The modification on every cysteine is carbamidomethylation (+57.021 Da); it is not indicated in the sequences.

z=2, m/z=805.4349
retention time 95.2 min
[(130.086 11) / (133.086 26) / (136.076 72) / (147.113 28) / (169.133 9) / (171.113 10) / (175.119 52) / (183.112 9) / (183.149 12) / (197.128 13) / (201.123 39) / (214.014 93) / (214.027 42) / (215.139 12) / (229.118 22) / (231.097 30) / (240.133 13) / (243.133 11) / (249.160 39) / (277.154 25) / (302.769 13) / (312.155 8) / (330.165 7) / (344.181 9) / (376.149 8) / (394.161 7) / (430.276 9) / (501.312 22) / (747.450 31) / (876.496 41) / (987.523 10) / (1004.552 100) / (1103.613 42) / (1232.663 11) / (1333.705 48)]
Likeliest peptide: IYTEVQEFVAAIAR
Match confidence: high
Calculated mass: 1608.8512 Da | Error: +2.5 ppm | Explained intensity: 68% | Cleavages seen: 9 of 13 | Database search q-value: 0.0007 | Precursor neutral mass: 1608.855 Da | Residues the ladder does not order: I1-Y2, F8-V9, A11-A13
Ions assigned:
m/z 136.08: immonium Y
m/z 171.11: int VA
m/z 175.12: y1
m/z 201.12: int EV-CO
m/z 229.12: int EV
m/z 231.10: int TE
m/z 249.16: a2
m/z 277.15: b2
m/z 312.16: int TEV-H2O
m/z 330.17: int TEV
m/z 376.15: int YTE-H2O
m/z 394.16: int YTE
m/z 430.28: y4
m/z 501.31: y5
m/z 747.45: y7
m/z 876.50: y8
m/z 987.52: y9-NH3
m/z 1004.55: y9
m/z 1103.61: y10
m/z 1232.66: y11
m/z 1333.71: y12

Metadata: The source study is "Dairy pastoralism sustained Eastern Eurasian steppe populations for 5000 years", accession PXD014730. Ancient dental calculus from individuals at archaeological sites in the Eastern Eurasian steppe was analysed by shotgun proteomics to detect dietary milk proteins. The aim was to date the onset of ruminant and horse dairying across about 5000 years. Digested with trypsin. For these measurements the instrument was Q Exactive.